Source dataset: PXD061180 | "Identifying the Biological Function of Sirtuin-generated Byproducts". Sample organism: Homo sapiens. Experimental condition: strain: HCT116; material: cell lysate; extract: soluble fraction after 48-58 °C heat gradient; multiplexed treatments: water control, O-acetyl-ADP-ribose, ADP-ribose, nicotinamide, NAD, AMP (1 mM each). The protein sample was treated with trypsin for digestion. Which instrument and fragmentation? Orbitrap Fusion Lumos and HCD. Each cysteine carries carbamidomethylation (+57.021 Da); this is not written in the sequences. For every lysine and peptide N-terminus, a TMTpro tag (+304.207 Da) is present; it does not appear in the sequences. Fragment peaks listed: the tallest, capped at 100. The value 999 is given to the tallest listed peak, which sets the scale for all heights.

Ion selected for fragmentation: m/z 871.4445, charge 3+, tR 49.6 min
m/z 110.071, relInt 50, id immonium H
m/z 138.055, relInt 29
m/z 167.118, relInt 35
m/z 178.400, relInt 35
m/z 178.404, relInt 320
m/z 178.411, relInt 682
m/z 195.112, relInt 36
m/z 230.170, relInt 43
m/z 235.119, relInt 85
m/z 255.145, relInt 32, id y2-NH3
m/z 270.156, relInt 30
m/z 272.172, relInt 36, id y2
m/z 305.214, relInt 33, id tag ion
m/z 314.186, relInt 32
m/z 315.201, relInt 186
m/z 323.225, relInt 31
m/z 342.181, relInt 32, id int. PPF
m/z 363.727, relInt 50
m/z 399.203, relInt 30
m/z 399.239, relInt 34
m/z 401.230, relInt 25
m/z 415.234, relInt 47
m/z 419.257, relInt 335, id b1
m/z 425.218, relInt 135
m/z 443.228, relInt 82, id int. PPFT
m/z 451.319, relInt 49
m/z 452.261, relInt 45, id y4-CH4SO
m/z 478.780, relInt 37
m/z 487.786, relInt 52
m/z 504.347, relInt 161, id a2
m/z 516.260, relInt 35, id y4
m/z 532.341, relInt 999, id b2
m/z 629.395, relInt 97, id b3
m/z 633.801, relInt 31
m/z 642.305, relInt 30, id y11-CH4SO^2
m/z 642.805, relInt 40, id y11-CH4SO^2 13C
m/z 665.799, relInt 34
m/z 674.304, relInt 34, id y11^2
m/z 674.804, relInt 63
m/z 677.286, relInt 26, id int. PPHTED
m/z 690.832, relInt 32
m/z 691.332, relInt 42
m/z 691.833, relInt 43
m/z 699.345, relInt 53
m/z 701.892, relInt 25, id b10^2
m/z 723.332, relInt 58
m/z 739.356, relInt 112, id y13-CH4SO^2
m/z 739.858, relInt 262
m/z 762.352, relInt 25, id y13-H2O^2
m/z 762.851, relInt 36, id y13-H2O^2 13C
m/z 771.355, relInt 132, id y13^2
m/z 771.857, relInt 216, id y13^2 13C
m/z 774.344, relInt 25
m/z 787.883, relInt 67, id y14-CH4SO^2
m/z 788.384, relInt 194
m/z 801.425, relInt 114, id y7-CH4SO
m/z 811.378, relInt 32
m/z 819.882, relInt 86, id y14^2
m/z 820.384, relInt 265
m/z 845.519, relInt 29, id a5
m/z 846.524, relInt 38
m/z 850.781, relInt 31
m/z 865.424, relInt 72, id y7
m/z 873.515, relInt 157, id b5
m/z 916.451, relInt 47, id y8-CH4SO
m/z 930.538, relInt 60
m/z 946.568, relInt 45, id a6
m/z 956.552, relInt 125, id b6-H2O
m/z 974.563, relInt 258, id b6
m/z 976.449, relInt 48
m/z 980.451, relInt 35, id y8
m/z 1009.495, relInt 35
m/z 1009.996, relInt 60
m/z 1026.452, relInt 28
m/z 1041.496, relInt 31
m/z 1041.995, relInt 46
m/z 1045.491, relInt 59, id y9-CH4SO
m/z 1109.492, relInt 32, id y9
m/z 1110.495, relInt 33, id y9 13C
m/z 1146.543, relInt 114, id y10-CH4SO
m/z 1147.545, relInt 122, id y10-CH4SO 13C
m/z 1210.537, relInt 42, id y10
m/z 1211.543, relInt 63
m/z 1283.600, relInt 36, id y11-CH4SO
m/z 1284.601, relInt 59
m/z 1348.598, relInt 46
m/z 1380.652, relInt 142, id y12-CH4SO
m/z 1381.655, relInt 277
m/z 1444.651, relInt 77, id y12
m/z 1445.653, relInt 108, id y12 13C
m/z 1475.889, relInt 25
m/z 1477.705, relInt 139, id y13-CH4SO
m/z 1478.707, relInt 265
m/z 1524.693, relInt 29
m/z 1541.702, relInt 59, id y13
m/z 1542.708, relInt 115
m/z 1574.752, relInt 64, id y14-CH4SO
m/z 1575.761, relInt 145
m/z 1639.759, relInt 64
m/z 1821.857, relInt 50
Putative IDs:
- NLPPFTPPPHTEDSVYPM[+15.9949]PR [98%]
Calculated mass: 2611.3065 Da
Precursor mass error: +2.0 ppm
From protein: Nuclear cap-binding protein subunit 1 (NCBP1, Q09161)
Residues: 267-286
Taxon: Homo sapiens
Precursor neutral mass: 2611.312 Da
Stretches of unproven order: P4-F5, S14-Y16, P17-M18, P19-R20